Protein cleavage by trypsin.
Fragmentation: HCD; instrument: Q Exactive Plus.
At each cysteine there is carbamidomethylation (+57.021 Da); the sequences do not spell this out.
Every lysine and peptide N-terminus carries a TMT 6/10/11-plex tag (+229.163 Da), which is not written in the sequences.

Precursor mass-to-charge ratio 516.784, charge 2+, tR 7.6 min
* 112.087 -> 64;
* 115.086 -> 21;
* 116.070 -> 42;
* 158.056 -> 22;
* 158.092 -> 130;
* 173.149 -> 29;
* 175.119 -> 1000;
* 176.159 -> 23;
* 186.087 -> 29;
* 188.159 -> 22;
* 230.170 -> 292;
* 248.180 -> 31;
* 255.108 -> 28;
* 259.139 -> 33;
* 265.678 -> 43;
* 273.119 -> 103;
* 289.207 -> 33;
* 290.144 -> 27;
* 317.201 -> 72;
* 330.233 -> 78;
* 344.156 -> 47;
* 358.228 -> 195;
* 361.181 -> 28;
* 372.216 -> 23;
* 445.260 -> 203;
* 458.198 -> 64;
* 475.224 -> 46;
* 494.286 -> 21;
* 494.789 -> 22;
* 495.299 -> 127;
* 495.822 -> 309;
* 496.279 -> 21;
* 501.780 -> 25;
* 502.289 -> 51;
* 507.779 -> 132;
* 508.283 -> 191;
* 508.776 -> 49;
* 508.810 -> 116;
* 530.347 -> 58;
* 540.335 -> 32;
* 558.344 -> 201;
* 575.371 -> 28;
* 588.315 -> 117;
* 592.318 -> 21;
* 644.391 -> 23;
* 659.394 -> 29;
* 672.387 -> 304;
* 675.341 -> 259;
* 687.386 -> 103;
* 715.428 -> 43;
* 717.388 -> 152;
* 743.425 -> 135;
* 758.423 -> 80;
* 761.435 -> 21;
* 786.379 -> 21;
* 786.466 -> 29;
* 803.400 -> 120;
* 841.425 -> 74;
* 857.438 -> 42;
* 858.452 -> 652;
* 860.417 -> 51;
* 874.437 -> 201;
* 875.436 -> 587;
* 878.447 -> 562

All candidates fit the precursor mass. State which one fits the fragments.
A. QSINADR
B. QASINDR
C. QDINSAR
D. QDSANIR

The answer is QSINADR, option A.

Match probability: 0.99
Fragment ions:
y1	175.12
y2	290.14
y3	361.18
y4	475.22
y5	588.32
y6	675.34
b1	358.23
b2	445.26
b3	558.34
b4	672.39
b5	743.43
b6	858.45
y1-NH3	158.09
y2-NH3	273.12
y3-NH3	344.16
y4-NH3	458.20
b3-H2O	540.34
b6-NH3	841.43
a1	330.23
a3	530.35
a4	644.39
a5	715.43
p-H2O^2+	507.78
internal NA	186.09
immonium R-NH3	112.09
whole tag	230.17